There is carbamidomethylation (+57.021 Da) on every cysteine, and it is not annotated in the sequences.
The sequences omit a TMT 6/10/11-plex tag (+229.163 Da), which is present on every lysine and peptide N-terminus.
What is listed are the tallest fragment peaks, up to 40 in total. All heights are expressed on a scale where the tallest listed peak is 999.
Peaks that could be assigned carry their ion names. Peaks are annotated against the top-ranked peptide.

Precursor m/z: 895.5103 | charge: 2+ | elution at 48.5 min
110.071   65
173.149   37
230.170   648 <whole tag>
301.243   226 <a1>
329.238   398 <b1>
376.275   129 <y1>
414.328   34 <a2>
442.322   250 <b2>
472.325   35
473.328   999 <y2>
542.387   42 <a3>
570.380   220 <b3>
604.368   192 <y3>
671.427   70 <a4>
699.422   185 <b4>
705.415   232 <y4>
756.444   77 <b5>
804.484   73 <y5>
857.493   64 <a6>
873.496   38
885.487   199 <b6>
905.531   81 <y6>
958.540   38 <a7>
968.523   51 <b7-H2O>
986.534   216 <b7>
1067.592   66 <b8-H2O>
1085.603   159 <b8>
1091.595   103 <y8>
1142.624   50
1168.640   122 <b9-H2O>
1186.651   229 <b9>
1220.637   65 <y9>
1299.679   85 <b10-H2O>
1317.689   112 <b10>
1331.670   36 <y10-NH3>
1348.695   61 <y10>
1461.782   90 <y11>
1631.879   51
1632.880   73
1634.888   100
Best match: VLQEGETVTMPK
Confidence: 99%
Mass error: -0.0 ppm; Intensity explained: 93%; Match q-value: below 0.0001; Source protein: Glutathione hydrolase 1 proenzyme (Ggt1, Q60928); Protein positions: 200-211; Measured neutral mass: 1789.006 Da; Order not shown by the fragments: none

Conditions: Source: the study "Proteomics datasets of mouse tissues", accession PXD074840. Organism: Mus musculus. Sample details: strain: C57BL/6N; sex: male and female mixed in TMT set. Digestion: trypsin. For these measurements the instrument was Orbitrap Exploris 240 and fragmentation was done by HCD.